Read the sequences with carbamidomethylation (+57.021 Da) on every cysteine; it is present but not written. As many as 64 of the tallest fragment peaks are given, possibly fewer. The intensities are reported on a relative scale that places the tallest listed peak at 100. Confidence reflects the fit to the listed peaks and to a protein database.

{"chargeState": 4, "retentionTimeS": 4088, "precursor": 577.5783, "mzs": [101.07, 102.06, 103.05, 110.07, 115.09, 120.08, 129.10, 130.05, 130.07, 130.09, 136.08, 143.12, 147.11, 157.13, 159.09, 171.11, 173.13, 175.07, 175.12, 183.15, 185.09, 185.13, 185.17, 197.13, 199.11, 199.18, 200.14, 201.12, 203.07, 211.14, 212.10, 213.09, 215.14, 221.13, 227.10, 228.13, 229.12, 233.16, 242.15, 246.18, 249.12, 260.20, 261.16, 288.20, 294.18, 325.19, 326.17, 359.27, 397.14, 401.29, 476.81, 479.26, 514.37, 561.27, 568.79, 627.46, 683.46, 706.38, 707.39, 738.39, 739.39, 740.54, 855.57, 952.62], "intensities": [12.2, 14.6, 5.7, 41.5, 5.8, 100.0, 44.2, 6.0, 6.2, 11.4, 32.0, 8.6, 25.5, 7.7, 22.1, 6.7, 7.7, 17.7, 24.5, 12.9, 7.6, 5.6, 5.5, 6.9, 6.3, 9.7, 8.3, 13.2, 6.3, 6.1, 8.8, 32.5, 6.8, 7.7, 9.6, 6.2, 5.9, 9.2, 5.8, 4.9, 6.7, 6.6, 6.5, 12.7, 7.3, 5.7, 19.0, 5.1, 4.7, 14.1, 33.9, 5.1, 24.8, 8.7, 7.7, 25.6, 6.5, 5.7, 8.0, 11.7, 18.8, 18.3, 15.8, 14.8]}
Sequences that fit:
  KGM(ox)LDPLEVHLLDFPNIVIK (0.90)
Mass error: +5.7 ppm
Intensity explained: 36%
Bond coverage: 6 of 19
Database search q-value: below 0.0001
Neutral mass: 2306.284 Da
Order not fixed by the main ion series: K1-D5, P6-H10, L11-D13, F14-I17
Peak annotations: F immonium 120.08 | y1-18 129.10 | H immonium 110.07 | y1 147.11 | int LDP 326.17 | b13^2 739.39 | E immonium 102.06 | y1-17 130.09 | b5 561.27 | b10^2 568.79 | y2 260.20 | int PNI 325.19 | y3 359.27 | int LEVH 479.26

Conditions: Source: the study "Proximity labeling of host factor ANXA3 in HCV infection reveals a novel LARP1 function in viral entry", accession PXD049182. Conditions of this sample: organism: Homo sapiens; hepatitis C virus; strain: Huh7.5; material: cell lysate streptavidin pull-down; extract: biotinylated proteins, streptavidin enrichment, in-gel trypsin digest. Enzyme used for proteolysis: trypsin. Peptides were fragmented with HCD and the spectra were recorded on Q Exactive.